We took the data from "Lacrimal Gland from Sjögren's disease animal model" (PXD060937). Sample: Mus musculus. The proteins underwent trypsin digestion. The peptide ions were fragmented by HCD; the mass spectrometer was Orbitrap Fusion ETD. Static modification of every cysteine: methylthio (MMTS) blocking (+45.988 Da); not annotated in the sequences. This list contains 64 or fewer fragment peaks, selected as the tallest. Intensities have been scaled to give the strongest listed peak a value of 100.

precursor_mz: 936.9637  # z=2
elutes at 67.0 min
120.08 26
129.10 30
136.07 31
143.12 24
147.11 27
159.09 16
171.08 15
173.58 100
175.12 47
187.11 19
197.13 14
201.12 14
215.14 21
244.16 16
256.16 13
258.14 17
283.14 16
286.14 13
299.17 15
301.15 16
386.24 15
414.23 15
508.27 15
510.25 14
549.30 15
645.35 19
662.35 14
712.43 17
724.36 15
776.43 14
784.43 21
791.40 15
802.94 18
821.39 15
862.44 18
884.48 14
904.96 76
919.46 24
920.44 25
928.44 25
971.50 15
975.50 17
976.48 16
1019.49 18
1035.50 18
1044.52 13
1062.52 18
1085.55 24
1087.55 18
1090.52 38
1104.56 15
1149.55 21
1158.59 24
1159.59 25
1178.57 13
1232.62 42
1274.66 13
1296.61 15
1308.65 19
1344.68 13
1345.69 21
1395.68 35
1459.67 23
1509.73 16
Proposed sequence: KGDIYFNSGDLLM[Oxidation]IDR
Certainty: strong, 90%
PTMs: oxidation on M13 | Monoisotopic mass: 1871.9087 Da | Intensity explained: 39% | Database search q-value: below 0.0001 | Taxon: Mus musculus | Observed mass: 1871.913 Da | Order not fixed by the main ion series: K1-D3, S8-D10, L11-D15
Identified fragments:
120.08,F immonium
136.07,Y immonium
175.12,y1
283.14,b3-H2O
286.14,int. GDI
301.15,b3
386.24,a4
414.23,b4
712.43,y6-CH4SO
724.36,b6
776.43,y6
821.39,b7-NH3
884.48,y8-CH4SO
904.96,parent-CH4SO^2
928.44,parent-NH3^2
1035.50,y9
1085.55,y10-CH4SO
1149.55,y10
1232.62,y11-CH4SO
1296.61,y11
1395.68,y12-CH4SO
1459.67,y12